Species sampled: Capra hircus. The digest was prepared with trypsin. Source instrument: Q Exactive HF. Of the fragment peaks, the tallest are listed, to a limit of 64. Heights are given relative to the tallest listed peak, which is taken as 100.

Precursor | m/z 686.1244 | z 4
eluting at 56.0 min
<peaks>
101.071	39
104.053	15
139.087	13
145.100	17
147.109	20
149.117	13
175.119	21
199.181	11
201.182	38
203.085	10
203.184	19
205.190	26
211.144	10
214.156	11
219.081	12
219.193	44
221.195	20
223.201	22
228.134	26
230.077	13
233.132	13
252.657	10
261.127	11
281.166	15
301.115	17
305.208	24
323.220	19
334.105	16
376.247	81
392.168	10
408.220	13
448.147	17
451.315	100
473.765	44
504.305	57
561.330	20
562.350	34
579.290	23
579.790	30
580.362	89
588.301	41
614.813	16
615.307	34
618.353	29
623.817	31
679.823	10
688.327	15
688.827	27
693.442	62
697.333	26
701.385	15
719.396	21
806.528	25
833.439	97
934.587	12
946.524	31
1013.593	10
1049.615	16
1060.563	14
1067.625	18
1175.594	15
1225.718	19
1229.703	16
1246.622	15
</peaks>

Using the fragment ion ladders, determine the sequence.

From precursor m/z 686.1244 and charge 4+, the neutral mass comes to 2740.468 Da.

From the C-terminus, the y series, with water plus one proton (19.018) as its origin:
y1 451.315: +432.297 = K(+304.21)
y2 580.362: +129.047 = E
y3 693.442: +113.080 = L/I
y4 806.528: +113.086 = L/I
y5 934.587: +128.059 = Q
Whole peptide (MH+) minus the last y ion: 1806.89 = an unresolved gap

The b-ion series, read from the N-terminus, with a start of 1.007 (one proton):
b1 376.247: +375.240 = A with the terminal +304.21
b2 504.305: +128.058 = Q
b3 561.330: +57.025 = G
b4 618.353: +57.023 = G
b5 719.396: +101.043 = T
b6 833.439: +114.043 = N
b7 946.524: +113.085 = L/I
b8 1060.563: +114.039 = N
b9 1175.594: +115.031 = D
b10 1246.622: +71.028 = A

The complement of y 934.587 lies 561.27 from b 1246.622: an unresolved gap

Reading, N- to C-terminus: [iTRAQ8plex]-AQGGTNLNDA[gap 561.27]QLLEK[iTRAQ8plex] (unresolved stretches are given as masses). L is written for L/I.

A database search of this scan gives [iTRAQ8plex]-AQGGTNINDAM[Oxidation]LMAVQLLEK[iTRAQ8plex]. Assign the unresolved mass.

M[Oxidation]LMAV accounts for the 561.27 gap (calc. 561.265).
Its calculated mass is 2740.471 Da, and the precursor gives 2740.468.

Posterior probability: 85%
Other contenders: [iTRAQ8plex]-AQGGTNINDAMLM[Oxidation]AVQLLEK[iTRAQ8plex] (confidence 15%)
Assigned peaks (best match): 101.071 (imm. Q), 104.053 (imm. M), 203.085 (internal MA), 219.081 (internal AM[Oxidation]), 228.134 (internal NI), 230.077 (internal ND), 233.132 (internal M[Oxidation]L-CO), 261.127 (internal M[Oxidation]L), 301.115 (internal NDA), 334.105 (internal DAM[Oxidation]), 376.247 (b1), 392.168 (internal M[Oxidation]LM), 448.147 (internal NDAM[Oxidation]), 451.315 (y1), 504.305 (b2), 561.330 (b3), 562.350 (y2-H2O), 580.362 (y2), 618.353 (b4), 693.442 (y3), 701.385 (b5-H2O), 719.396 (b5), 806.528 (y4), 833.439 (b6), 934.587 (y5), 946.524 (b7), 1060.563 (b8), 1175.594 (b9), 1246.622 (b10)